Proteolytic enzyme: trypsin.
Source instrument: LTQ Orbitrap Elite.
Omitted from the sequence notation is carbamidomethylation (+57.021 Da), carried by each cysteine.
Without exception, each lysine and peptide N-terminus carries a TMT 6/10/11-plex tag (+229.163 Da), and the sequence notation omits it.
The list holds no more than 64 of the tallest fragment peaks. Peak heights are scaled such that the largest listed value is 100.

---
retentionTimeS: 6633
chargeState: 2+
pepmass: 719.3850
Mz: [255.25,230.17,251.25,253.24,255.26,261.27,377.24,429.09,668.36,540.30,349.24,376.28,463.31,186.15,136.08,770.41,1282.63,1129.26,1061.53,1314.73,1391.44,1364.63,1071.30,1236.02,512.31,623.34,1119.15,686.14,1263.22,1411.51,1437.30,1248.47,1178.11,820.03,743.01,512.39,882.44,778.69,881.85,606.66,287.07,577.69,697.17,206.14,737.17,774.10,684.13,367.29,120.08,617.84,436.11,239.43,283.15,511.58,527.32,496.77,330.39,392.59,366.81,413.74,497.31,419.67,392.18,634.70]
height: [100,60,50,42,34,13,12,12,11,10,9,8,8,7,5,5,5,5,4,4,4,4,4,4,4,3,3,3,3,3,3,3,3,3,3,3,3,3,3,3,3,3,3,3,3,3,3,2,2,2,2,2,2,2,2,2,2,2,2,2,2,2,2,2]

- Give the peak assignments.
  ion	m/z
y1	376.28
y2	463.31
y3	623.34
y4	770.41
y6	1061.53
b1	377.24
b2	540.30
b3	668.36
a1	349.24
a2	512.31
imm. F	120.08
imm. Y	136.08
tag ion	230.17

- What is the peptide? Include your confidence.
  FYQFCSK, 99%

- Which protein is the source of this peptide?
  Glucuronokinase with putative uridyl pyrophosphorylase (A0A3Q2CA97), residues 310 to 316.